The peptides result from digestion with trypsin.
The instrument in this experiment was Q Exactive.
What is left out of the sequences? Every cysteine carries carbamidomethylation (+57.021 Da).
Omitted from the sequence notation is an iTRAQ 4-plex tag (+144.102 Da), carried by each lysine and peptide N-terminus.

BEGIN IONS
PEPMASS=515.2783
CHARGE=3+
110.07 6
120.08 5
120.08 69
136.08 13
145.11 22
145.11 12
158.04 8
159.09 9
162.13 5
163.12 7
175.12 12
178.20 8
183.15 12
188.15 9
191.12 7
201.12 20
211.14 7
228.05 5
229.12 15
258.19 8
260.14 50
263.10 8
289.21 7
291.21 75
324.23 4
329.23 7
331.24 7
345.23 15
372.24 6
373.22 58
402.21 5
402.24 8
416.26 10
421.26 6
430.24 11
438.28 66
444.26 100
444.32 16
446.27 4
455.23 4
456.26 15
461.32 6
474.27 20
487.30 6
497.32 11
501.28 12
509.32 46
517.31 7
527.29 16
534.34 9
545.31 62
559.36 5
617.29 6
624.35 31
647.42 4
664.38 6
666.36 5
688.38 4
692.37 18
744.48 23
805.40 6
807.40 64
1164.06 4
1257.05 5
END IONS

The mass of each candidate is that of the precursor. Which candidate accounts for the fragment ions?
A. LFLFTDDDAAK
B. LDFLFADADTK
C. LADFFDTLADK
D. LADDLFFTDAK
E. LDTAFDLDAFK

E fits best. Looking at matched b and y ions, we get 2 for A, 3 for B, 4 for C, 4 for D and 10 for E.

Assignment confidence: almost certain
Fragment matches: 120.08 imm. F, 201.12 internal-DL-CO, 229.12 internal-DL, 258.19 b1, 263.10 internal-FD, 291.21 y1, 345.23 a2, 373.22 b2, 421.26 y2-NH3, 438.28 y2, 446.27 a3, 456.26 b3-H2O, 474.27 b3, 509.32 y3, 517.31 a4, 527.29 b4-H2O, 545.31 b4, 624.35 y4, 664.38 a5, 692.37 b5, 807.40 b6